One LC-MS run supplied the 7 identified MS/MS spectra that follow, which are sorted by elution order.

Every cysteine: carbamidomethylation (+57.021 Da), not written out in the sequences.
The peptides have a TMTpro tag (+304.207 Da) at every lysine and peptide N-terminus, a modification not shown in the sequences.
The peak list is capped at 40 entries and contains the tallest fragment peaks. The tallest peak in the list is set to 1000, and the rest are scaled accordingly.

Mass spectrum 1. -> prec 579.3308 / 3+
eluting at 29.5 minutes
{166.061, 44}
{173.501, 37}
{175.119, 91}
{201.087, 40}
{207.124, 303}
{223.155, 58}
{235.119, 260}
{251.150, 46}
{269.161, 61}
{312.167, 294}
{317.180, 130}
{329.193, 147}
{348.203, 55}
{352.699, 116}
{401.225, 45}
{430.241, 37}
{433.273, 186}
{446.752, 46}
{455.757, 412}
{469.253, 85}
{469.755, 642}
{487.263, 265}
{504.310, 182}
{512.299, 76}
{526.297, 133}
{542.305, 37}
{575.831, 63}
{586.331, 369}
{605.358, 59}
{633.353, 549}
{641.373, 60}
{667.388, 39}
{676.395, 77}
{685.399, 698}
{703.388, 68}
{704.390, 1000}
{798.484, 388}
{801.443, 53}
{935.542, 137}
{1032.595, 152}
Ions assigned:
y1 +R 175.119
y9 1032.595
b1 +Q 433.273
b2 +A 504.310
b3 +E 633.353
b4 +A 704.390
a3 605.358
a4 676.395
Assignment: QAEAVTSPRFIGR, probability 0.90
Formula: C70[13C]7H127N21[15N]2O22
Cleavages seen: 5 of 12

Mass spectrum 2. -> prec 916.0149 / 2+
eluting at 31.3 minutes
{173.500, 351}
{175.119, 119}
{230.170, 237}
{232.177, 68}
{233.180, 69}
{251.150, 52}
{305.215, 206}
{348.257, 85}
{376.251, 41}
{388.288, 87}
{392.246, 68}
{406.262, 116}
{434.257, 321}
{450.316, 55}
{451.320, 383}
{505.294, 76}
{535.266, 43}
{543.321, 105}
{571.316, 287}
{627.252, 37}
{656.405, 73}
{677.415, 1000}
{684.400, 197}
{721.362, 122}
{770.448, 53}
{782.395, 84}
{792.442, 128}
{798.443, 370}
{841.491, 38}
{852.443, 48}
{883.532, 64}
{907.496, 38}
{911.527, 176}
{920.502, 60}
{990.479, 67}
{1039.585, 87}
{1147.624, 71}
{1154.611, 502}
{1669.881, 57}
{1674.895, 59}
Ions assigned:
y1 +K 451.320
y3 +PE 677.415
y4 +D 792.442
y5 +Q 920.502
y7 +NI 1147.624
b1 +E 434.257
b2 +H 571.316
b3 +L 684.400
b4 +N 798.443
b5 +I 911.527
b6 +Q 1039.585
b7 +D 1154.611
a1 406.262
a2 543.321
a3 656.405
a4 770.448
a5 883.532
parent-NH3^2 907.496
internal HL 251.150
intact tag 305.215
Assignment: EHLNIQDPEK, probability 0.99
Formula: C68[13C]14H133N17[15N]4O25
Cleavages seen: 8 of 9

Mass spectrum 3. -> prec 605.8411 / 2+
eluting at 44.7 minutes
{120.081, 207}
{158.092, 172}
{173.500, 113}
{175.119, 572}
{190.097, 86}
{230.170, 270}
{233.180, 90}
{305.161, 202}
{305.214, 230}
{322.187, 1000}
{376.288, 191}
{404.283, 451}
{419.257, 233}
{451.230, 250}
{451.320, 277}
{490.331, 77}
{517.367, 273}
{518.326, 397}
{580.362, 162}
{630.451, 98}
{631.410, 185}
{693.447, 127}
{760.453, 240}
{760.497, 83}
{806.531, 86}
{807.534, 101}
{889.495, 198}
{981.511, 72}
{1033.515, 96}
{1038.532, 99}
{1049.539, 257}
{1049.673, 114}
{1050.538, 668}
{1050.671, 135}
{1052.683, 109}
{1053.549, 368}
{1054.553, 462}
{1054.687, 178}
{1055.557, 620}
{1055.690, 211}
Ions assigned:
y1 +R 175.119
y2 +F 322.187
y3 +E 451.230
b1 +N 419.257
b2 +V 518.326
b3 +I 631.410
b4 +E 760.453
b5 +E 889.495
y1-NH3 158.092
y2-NH3 305.161
a2 490.331
immonium F 120.081
intact tag 305.214
Assignment: NVIEEFR, probability 0.99
Formula: C48[13C]7H88N12[15N]2O16
Cleavages seen: 6 of 6

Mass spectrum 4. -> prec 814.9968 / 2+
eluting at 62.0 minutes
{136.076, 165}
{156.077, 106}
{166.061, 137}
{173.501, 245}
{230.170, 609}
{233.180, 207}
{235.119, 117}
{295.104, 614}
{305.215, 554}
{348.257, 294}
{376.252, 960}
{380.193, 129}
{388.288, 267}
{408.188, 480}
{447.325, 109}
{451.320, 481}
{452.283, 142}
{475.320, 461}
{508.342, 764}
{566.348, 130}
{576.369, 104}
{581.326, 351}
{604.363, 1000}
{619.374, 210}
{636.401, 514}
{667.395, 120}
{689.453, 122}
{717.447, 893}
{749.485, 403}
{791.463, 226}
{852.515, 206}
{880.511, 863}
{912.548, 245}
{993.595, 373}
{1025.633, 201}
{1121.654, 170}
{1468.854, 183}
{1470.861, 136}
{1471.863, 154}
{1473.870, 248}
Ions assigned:
y1 +K 451.320
y2 +G 508.342
y3 +Q 636.401
y4 +I 749.485
y5 +Y 912.548
y6 +L 1025.633
b1 +A 376.252
b2 +V 475.320
b3 +E 604.363
b4 +L 717.447
b5 +Y 880.511
b6 +I 993.595
b7 +Q 1121.654
y3-NH3 619.374
a1 348.257
a2 447.325
a3 576.369
a4 689.453
a5 852.515
immonium Y 136.076
intact tag 305.215
Assignment: AVELYIQGK, probability 0.99
Formula: C63[13C]14H127N13[15N]4O20
Cleavages seen: 8 of 8

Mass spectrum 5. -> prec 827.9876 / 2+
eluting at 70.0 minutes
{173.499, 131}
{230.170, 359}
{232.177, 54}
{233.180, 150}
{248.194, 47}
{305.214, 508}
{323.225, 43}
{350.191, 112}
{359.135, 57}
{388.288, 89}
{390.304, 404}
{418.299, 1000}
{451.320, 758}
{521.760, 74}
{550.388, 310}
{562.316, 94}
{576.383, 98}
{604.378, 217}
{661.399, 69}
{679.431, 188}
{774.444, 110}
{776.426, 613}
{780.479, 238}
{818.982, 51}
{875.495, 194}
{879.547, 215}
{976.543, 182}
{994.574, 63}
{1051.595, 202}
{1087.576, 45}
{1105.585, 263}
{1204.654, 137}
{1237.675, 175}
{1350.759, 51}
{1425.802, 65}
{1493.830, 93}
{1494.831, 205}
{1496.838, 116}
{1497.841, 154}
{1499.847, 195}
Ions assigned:
y1 +K 451.320
y2 +V 550.388
y3 +E 679.431
y4 +T 780.479
y5 +V 879.547
y6 +D 994.574
y7 +G 1051.595
y8 +W 1237.675
b1 +L 418.299
b2 +W 604.378
b3 +G 661.399
b4 +D 776.426
b5 +V 875.495
b6 +T 976.543
b7 +E 1105.585
b8 +V 1204.654
b7-H2O 1087.576
a1 390.304
a2 576.383
parent-H2O^2 818.982
internal WGD 359.135
intact tag 305.214
Assignment: LWGDVTEVK, probability 0.99
Formula: C64[13C]14H125N13[15N]4O21
Cleavages seen: 8 of 8

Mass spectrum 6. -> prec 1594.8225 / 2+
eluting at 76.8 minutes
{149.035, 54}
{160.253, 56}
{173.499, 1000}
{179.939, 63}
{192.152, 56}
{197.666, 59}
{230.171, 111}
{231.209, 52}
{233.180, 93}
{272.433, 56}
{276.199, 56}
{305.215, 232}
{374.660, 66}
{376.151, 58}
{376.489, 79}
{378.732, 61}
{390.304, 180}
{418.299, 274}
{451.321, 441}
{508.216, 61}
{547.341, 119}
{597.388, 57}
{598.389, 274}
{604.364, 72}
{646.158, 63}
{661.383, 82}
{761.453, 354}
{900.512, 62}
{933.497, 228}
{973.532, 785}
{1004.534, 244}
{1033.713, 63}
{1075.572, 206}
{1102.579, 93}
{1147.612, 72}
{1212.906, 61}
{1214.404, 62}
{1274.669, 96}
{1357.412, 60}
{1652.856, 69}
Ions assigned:
y1 +K 451.321
y2 +F 598.389
y3 +Y 761.453
y5 +PD 973.532
y6 +E 1102.579
b1 +I 418.299
b2 +E 547.341
b3 +G 604.364
b4 +G 661.383
b7 +TGN 933.497
b8 +A 1004.534
b9 +A 1075.572
b11 +AQ 1274.669
a1 390.304
internal PDY 376.151
intact tag 305.215
Assignment: IEGGTGNAAAQQNSLEQLEPDYFK, probability 0.99
Formula: C127[13C]14H220N32[15N]4O47
Cleavages seen: 13 of 23

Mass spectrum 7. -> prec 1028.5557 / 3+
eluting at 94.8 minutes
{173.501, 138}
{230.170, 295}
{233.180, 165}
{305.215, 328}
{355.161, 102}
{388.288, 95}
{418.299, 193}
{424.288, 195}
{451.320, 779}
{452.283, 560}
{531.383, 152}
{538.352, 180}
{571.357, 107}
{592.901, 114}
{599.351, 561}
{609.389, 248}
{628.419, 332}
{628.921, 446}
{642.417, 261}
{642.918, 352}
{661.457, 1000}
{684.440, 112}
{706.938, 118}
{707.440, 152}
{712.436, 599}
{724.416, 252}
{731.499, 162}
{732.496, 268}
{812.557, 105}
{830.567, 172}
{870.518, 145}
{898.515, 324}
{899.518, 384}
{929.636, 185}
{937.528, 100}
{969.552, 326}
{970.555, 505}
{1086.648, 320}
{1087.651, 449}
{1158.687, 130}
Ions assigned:
y1 +K 451.320
y2 +S 538.352
y3 +A 609.389
y4 +D 724.416
y6 +NV 937.528
b1 +I 418.299
b2 +L 531.383
b4 +LS 731.499
b5 +V 830.567
b6 +V 929.636
b5-H2O 812.557
intact tag 305.215
Assignment: ILLSVVSM(+15.99)LAEPNDESGANVDASK, probability 0.90
Formula: C120[13C]14H225N29[15N]4O46S
Cleavages seen: 10 of 23

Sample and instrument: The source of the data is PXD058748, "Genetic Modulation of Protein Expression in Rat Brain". Sampled organism(s): Rattus norvegicus. Recorded for this sample: material: whole brain. Proteins were cut into peptides with trypsin. These are HCD spectra acquired on Orbitrap Fusion.